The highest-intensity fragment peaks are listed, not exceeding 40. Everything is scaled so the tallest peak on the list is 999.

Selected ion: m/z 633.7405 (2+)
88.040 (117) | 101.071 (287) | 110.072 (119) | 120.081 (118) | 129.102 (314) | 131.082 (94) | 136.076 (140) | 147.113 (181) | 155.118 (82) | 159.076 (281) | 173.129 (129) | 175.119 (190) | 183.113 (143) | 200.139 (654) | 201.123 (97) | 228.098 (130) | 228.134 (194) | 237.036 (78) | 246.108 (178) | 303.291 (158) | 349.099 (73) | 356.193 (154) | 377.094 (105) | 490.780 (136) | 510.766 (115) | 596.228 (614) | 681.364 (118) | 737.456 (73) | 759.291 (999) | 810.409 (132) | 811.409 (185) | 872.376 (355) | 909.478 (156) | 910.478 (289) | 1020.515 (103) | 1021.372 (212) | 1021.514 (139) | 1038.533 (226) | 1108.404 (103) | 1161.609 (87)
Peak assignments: 175.119 = y1 | 596.228 = y5 | 759.291 = y6 | 872.376 = y7 | 1021.372 = y8 | 1108.404 = y9 | 159.076 = b2 | 246.108 = b3 | 228.098 = b3-H2O | 377.094 = b4-H2O | 131.082 = a2 | 237.036 = int. SC(+45.99) | 136.076 = Y immonium
Proposed peptide: TGSC(+45.99)LYGNTC(+45.99)R (confidence 0.99)
Chemical formula: C48H79N15O17S4; Calculated monoisotopic mass: 1265.4661 Da; Mass error: +0.3 ppm; Matched intensity: 43%; Protein match: Zinc finger CCCH domain-containing protein 13 (Zc3h13, E9Q784); Order not shown by the fragments: T1-G2, G7-C10

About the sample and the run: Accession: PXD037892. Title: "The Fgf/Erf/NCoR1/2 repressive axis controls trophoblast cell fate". Derived from Mus musculus. The study asks how Fgf/Erk signalling inhibition in mouse trophoblast stem cells turns the repressor Erf into a partner of the NCoR1/2 co-repressor complex to drive differentiation. Flag-tagged Erf or Tbl1x was pulled down from nuclear extracts of PD0325901-treated cells and interactors were identified by mass spectrometry. These two runs are Tbl1x-3xFlag pull-downs after PD treatment. Anti-FLAG M2 co-immunoprecipitation from nuclear extracts of Tbl1x-3xFlag trophoblast stem cells; on-bead trypsin/LysC digestion; nano RSLC coupled to Orbitrap Fusion Lumos or Q Exactive HF. Sample conditions: strain: TSGFP trophoblast stem cell line; material: trophoblast stem cells; genotype: Tbl1x-3xFlag overexpression; treatment: PD0325901; dose: 3 µM; extract: anti-FLAG co-immunoprecipitation of nuclear extract, on-bead digest; method: Q Exactive HF. Proteolytic enzyme: trypsin. Fragmentation | HCD.